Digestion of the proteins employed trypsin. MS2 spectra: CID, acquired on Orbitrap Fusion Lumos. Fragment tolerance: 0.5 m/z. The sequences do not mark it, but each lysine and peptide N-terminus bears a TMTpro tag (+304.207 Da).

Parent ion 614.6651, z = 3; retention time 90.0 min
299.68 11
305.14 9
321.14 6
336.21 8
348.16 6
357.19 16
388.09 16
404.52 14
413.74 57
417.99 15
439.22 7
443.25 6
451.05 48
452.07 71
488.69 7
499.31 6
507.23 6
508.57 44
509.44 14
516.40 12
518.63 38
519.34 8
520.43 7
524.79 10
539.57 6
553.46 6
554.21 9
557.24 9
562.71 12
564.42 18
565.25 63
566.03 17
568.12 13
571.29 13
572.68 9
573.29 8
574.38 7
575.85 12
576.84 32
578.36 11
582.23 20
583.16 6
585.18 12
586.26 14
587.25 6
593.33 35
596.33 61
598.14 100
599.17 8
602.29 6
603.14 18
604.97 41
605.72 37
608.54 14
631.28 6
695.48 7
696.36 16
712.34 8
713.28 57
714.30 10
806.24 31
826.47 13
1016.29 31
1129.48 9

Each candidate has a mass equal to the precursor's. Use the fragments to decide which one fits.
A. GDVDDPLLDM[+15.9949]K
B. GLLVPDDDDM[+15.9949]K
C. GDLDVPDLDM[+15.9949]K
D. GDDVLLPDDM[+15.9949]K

Answer: A, GDVDDPLLDM[+15.9949]K. b and y ions matched: 12 for A, 7 for B, 10 for C and 8 for D.

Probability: 0.99
Annotation:
* 299.68 = y2^2
* 357.19 = y3^2
* 413.74 = y4^2
* 443.25 = b6-18^2
* 451.05 = y1
* 452.07 = b6^2
* 508.57 = b7^2
* 518.63 = y6^2
* 565.25 = b8^2
* 598.14 = y2
* 599.17 = y2 iso1
* 608.54 = p-18^3
* 696.36 = b10^2
* 713.28 = y3
* 714.30 = y3 iso1
* 806.24 = b5
* 826.47 = y4
* 1016.29 = b7
* 1129.48 = b8